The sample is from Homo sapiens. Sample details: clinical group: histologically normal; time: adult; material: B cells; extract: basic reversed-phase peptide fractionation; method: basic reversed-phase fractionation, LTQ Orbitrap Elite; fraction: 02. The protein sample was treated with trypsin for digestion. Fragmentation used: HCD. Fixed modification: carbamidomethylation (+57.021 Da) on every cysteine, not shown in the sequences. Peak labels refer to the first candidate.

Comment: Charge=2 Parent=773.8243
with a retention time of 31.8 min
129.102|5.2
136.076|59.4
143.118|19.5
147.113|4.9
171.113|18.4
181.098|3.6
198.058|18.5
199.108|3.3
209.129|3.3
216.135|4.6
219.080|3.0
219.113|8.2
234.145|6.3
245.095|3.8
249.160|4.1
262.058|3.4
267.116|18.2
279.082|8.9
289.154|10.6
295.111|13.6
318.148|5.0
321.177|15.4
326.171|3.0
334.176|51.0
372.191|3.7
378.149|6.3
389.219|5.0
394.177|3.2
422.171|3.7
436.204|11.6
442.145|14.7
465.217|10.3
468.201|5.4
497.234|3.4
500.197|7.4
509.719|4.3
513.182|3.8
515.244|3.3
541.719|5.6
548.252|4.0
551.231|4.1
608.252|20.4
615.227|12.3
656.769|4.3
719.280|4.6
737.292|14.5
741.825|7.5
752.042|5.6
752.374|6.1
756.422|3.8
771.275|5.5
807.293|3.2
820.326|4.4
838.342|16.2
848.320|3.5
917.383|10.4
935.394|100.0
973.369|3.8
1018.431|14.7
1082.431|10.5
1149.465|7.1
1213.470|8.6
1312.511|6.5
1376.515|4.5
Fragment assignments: y1 +K (147.113), y2 +S (234.145), y3 +S (321.177), y4 +D (436.204), y5 +D (551.231), y6 +G (608.252), y7 +E (737.292), y8 +T (838.342), y9 +P (935.394), y9(2+) (468.201), y10 +M(ox) (1082.431), y10(2+) (541.719), y11 +M (1213.470), b2 +AV (171.113), b3 +Y (334.176), b4 +M (465.217), y1-18 (129.102), y2-18 (216.135), y7-18 (719.280), y8-18 (820.326), y9-18 (917.383), y10-64 (1018.431), y10-64(2+) (509.719), y11-64 (1149.465), b5-64 (548.252), a2 (143.118), precursor-64(2+) (741.825), internal-PT-18 (181.098), internal-PT (199.108), internal-M(ox)P (245.095), internal-YM-28 (267.116), internal-MM(ox) (279.082), internal-YM (295.111), internal-VYM (394.177), internal-YMM(ox) (442.145), internal-PTEGD (500.197), internal-PTEGDD (615.227), immonium Y (136.076)
Peptide: AVYMM(ox)PTEGDDSSK (confidence 99%)
Modifications: oxidation on M5; Theoretical neutral mass: 1545.6327 Da; Taxon: Homo sapiens; Residues whose order the peaks leave open: A1-V2